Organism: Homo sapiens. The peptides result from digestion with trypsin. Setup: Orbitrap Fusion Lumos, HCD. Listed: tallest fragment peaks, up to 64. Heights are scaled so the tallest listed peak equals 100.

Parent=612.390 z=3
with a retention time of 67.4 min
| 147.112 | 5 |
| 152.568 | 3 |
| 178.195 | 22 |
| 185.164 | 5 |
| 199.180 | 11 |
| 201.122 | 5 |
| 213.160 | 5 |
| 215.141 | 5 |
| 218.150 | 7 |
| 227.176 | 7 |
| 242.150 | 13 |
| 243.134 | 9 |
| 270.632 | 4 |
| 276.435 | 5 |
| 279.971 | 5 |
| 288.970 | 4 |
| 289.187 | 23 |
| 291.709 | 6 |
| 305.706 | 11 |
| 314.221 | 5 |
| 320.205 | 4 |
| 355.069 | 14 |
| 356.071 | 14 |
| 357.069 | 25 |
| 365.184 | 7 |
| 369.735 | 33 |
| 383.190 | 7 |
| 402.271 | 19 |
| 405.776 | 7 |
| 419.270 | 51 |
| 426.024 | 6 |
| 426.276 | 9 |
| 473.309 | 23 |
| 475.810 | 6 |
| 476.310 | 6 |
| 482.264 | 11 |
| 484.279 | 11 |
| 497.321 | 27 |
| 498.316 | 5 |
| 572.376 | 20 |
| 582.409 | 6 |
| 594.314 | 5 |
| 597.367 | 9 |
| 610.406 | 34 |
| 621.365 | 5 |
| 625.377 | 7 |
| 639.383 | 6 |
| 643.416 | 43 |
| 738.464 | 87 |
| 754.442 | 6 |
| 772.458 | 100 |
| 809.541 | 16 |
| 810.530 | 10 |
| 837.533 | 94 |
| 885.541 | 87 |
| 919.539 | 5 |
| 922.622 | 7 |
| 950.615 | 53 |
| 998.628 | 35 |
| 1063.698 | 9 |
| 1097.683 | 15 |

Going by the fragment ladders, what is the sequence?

The 3+ precursor at m/z 612.390 corresponds to a neutral mass of 1834.148 Da.

y ladder, read from the C-terminal end, beginning with water plus a proton (19.018):
y1 147.112: +128.094 = K
y2 218.150: +71.038 = A
y3 289.187: +71.037 = A
y4 402.271: +113.084 = L/I
y5 473.309: +71.038 = A
y6 572.376: +99.067 = V
y7 643.416: +71.040 = A
y8 772.458: +129.042 = E
y9 885.541: +113.083 = L/I
y10 998.628: +113.087 = L/I
The whole peptide (MH+) lies 836.53 above the last y ion, matching a gap, not read here

b series, N-terminal end first, starting from the mass of a proton (1.007):
b? 497.321: +496.314 = a gap, not read here
b? 610.406: +113.085 = L/I
b? 738.464: +128.058 = Q
b? 837.533: +99.069 = V
b? 950.615: +113.082 = L/I
b? 1063.698: +113.083 = L/I

Result: [496.314 Da]LQVLLEAVALAAK, incomplete where a mass is shown. L = Leu or Ile.

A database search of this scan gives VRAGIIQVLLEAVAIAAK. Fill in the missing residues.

496.314 = VRAGI (calculated 496.312)
Peptide mass: 1834.140 Da (calculated).

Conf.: 99%
Ion assignments: y1 (147.11), int(VL-CO) (185.16), int(II-CO) (199.18), y2-NH3 (201.12), int(VL) (213.16), int(LE-CO) (215.14), y2 (218.15), int(II) (227.18), int(IQ) (242.15), int(LE) (243.13), y3 (289.19), b6++ (305.71), b7++ (369.74), y4 (402.27), b8++ (419.27), y5 (473.31), b9++ (475.81), b9++ iso1 (476.31), b5 (497.32), y6 (572.38), a6 (582.41), b6 (610.41), y7 (643.42), b7 (738.46), y8-H2O (754.44), y8 (772.46), a8 (809.54), b8 (837.53), y9 (885.54), a9 (922.62), b9 (950.62), y10 (998.63), b10 (1063.70)